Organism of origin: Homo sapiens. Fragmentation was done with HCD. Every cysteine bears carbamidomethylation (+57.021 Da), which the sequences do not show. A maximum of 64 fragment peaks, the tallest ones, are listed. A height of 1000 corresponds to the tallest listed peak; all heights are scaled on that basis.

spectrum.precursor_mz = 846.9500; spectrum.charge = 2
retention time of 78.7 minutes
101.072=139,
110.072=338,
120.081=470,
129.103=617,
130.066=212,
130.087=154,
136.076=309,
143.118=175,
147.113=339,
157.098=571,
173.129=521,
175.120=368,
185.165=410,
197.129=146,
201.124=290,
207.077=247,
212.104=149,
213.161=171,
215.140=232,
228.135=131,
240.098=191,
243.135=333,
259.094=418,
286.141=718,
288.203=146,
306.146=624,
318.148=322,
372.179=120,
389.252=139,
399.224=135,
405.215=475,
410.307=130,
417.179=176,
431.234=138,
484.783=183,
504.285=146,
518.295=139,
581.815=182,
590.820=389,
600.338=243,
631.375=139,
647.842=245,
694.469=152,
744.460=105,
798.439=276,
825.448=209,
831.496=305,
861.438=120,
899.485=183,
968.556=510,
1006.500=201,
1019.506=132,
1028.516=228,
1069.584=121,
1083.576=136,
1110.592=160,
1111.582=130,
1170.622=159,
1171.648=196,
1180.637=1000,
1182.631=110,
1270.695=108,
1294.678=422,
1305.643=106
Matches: {"(carb)-LEINPDHSIIETLR": 0.99}
PTMs: carbamylation on the N-terminus; Precursor mass error: +0.7 ppm; Share of listed intensity explained: 51%; Bond coverage: 13 of 13; From protein: Heat shock protein HSP 90-alpha (HSP90AA1, P07900); Position in protein: 634-647; Protein's organism: Homo sapiens; Observed mass: 1691.885 Da; Stretches of unproven order: none
Marked peaks: 110.072 = imm. H, 129.103 = a1, 157.098 = b1, 173.129 = int SI-CO, 175.120 = y1, 197.129 = int TL-H2O, 201.124 = int SI, 212.104 = int NP, 215.140 = int TL, 228.135 = int IN, 243.135 = int EI, 286.141 = b2, 288.203 = y2, 389.252 = y3, 399.224 = b3, 484.783 = y8(2+), 518.295 = y4, 581.815 = y10-H2O(2+), 590.820 = y10(2+), 631.375 = y5, 647.842 = y11(2+), 744.460 = y6, 831.496 = y7, 968.556 = y8, 1083.576 = y9, 1180.637 = y10, 1294.678 = y11